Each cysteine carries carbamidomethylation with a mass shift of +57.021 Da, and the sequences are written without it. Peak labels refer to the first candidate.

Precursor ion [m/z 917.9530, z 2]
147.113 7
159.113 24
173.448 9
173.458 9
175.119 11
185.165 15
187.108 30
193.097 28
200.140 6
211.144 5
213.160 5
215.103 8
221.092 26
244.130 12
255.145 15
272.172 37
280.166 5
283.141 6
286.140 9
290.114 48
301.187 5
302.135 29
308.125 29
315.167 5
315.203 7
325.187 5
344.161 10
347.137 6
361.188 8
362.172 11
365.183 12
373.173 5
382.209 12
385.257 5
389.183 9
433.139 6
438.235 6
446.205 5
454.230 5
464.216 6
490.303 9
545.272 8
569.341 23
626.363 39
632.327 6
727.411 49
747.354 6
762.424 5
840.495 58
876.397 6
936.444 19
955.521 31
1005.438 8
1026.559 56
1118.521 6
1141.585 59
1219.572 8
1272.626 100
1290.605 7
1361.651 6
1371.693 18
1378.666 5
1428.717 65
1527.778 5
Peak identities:
* 175.119 = y1
* 193.097 = a2
* 211.144 = internal IP
* 221.092 = b2
* 244.130 = internal SVG
* 255.145 = y2-NH3
* 272.172 = y2
* 290.114 = b3-H2O
* 308.125 = b3
* 385.257 = y3
* 389.183 = b4-H2O
* 433.139 = internal MDAD
* 446.205 = b5-H2O
* 464.216 = b5
* 545.272 = b6-H2O
* 569.341 = y5
* 626.363 = y6
* 727.411 = y7
* 840.495 = y8
* 955.521 = y9
* 1026.559 = y10
* 1141.585 = y11
* 1272.626 = y12
* 1371.693 = y13
* 1428.717 = y14
* 1527.778 = y15
Candidate: GYSVGVMDADITGPSIPR
Posterior probability: 0.99
Modifications: none
Chemical formula: C79H127N21O27S
Calculated monoisotopic mass: 1833.8931 Da
Matched intensity: 68%
Bond coverage: 15 of 17
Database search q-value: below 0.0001
Organism: Fusobacterium nucleatum
Observed mass: 1833.891 Da
Order not fixed by the main ion series: G1-Y2, P14-S15
Probable second peptide in the scan: SVDVAAATLEEDDQELK [z=2] - y1 147.113, b2 187.108, b3 302.135, y5 632.327, y6 747.354, y7 876.397, y8 1005.438, y9 1118.521, y10 1219.572, y11 1290.605, y12 1361.651

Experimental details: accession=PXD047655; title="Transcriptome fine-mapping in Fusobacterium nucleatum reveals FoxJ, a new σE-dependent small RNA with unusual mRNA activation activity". The analysed material came from Fusobacterium nucleatum subsp. nucleatum ATCC 23726. The sample: strain: ATCC 23726; material: cells; genome: NZ_CP028109.1. Proteins were digested with trypsin. Setup: Orbitrap Fusion, HCD.